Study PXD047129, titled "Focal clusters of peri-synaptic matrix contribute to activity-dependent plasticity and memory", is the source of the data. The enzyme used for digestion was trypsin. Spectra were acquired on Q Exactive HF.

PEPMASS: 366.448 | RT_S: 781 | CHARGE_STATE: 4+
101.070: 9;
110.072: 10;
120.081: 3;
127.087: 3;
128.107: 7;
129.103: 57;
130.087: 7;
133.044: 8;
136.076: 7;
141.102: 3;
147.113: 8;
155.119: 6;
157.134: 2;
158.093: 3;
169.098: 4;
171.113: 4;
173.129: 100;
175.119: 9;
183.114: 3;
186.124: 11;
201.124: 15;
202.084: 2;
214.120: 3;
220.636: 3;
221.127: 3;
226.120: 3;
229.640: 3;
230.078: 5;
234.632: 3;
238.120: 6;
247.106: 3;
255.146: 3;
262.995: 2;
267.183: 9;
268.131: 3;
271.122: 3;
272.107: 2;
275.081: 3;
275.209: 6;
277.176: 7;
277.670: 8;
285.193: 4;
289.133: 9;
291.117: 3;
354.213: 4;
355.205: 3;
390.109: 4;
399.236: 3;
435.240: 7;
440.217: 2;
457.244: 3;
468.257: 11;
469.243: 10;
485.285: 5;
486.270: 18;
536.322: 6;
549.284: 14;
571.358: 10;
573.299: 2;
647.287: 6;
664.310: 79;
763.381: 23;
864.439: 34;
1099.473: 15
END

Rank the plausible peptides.
GKVNSITVDNC[+57.0215]KK (99%)

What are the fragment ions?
{"internal-SI-CO": 173.129, "y5": 664.310, "y1-H2O": 129.103, "y6": 763.381, "b5": 486.270, "internal-SI": 201.124, "y4": 549.284, "b2": 186.124, "b5-H2O": 468.257, "b5-NH3": 469.243, "internal-C[+57.0215]K": 289.133, "b3-H2O": 267.183, "y1": 147.113, "imm. C(cam)": 133.044, "y1-NH3": 130.087, "y3": 435.240, "y5-NH3": 647.287, "y2": 275.209, "internal-DN": 230.078, "internal-DNC[+57.0215]": 390.109, "b3": 285.193, "b2-NH3": 169.098, "internal-VN": 214.120, "internal-SI-H2O": 183.114, "b5-H2O^2": 234.632, "internal-NC[+57.0215]": 275.081, "b4": 399.236, "internal-NS": 202.084}